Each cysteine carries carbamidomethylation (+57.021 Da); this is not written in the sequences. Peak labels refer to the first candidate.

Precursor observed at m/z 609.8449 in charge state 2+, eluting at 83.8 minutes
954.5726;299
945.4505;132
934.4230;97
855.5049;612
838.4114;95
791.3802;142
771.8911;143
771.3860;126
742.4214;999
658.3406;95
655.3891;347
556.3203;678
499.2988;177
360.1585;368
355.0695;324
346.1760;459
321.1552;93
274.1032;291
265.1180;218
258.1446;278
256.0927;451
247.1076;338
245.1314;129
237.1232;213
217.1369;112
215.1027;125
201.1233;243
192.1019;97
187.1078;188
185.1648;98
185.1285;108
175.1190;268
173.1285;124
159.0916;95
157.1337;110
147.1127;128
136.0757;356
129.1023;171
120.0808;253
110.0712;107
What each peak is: 175.1190 y1, 499.2988 y5, 556.3203 y6, 655.3891 y7, 742.4214 y8, 855.5049 y9, 954.5726 y10, 265.1180 b2, 247.1076 b2-H2O, 346.1760 b3-H2O, 237.1232 a2, 173.1285 int. TV-CO, 187.1078 int. SV, 201.1233 int. TV, 136.0757 imm(Y)
Possible identities: {"YTVLSVGPGGLR": "99%"}
Mods: none
Molecular formula: C55H91N15O16
Monoisotopic mass: 1217.6768 Da
Mass error: -1.3 ppm
Intensity explained: 57%
Backbone bonds with an ion: 7 of 11
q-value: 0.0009
Protein: Lymphocyte activation gene 3 protein (LAG3, P18627)
Observed mass: 1217.675 Da
Stretches of unproven order: Y1-T2, P8-L11

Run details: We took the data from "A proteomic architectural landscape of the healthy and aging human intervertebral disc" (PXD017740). The sample analysed here came from Homo sapiens. The sample: material: intervertebral disc; extract: 4M guanidine hydrochloride extract, tryptic peptides; fraction: high pH reversed-phase fraction 2. Proteins were cut into peptides with trypsin. Spectra were acquired by HCD fragmentation; the instrument was Orbitrap Fusion Lumos.